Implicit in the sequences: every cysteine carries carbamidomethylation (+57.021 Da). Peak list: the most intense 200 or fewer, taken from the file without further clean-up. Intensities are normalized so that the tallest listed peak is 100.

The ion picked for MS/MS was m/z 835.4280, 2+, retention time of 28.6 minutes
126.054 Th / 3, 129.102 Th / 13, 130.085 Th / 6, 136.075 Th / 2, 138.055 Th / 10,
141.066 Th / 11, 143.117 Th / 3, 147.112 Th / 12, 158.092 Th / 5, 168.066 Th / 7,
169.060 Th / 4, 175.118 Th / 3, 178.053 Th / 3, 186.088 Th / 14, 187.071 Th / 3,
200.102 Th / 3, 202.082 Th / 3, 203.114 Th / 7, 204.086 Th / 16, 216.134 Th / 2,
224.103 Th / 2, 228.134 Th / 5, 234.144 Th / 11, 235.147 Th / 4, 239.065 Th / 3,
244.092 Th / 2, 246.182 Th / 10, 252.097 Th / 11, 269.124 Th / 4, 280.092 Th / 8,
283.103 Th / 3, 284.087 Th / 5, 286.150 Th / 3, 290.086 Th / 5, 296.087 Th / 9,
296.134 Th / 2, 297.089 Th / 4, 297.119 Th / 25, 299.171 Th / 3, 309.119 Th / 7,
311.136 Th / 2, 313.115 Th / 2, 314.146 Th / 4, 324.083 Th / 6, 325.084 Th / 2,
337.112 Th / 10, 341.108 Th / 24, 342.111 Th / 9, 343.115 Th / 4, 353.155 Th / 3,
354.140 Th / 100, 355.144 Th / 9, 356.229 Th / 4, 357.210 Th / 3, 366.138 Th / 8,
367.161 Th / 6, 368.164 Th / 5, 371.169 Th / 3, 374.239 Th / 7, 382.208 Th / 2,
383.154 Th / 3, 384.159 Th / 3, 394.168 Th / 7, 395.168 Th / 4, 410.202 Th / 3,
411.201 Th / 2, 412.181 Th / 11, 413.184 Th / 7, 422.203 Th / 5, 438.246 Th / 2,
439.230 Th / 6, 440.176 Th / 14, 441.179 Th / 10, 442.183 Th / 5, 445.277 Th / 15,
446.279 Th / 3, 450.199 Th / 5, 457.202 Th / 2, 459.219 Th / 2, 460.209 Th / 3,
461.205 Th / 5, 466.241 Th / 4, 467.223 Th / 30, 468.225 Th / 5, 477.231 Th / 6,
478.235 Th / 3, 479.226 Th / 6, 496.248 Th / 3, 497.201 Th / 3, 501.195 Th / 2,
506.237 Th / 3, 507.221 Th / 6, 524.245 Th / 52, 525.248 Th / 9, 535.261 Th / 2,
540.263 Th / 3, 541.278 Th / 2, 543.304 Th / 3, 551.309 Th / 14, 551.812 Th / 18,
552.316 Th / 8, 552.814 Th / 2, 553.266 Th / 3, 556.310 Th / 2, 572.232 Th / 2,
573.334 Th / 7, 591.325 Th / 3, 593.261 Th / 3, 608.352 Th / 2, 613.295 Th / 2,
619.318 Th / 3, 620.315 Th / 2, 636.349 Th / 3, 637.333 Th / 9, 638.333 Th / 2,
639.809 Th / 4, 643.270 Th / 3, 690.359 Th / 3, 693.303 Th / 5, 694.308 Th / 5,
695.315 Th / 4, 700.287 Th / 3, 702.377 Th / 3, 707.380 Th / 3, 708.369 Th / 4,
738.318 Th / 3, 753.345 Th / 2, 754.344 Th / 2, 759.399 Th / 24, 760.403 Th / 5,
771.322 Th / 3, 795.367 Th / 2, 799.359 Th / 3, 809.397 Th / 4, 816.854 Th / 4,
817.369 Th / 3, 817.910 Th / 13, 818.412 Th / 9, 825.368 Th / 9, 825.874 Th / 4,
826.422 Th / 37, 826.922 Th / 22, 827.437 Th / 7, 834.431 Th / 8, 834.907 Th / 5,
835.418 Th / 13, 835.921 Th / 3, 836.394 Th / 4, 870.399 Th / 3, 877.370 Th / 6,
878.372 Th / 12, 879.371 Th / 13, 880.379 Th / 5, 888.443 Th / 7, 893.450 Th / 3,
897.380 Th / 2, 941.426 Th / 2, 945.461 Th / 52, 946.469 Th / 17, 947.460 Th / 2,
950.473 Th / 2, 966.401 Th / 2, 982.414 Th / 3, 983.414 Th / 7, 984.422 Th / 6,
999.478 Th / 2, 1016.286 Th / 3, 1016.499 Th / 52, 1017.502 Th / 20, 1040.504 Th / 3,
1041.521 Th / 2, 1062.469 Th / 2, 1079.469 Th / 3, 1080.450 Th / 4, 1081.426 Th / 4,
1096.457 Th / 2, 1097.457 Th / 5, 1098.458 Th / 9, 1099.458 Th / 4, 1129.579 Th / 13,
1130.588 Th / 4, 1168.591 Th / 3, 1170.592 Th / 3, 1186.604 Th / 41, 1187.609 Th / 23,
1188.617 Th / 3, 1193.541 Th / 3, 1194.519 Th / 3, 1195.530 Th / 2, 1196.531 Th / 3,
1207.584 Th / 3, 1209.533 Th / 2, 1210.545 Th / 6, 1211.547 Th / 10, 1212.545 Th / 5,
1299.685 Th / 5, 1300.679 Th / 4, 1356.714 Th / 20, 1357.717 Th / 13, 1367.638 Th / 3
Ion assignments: none made
Peptide call: unassigned

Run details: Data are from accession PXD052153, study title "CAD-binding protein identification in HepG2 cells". Organism: Homo sapiens. Conditions of this sample: strain: HepG2; material: cell lysate; genotype: stable expression of FLAG-tagged CAD; treatment: pull-down with bait FLAG-CAD; extract: anti-FLAG M2 affinity purification, on-bead tryptic digest. Peptides were produced with trypsin as the protease. Mass spectrometer Q Exactive, fragmentation HCD.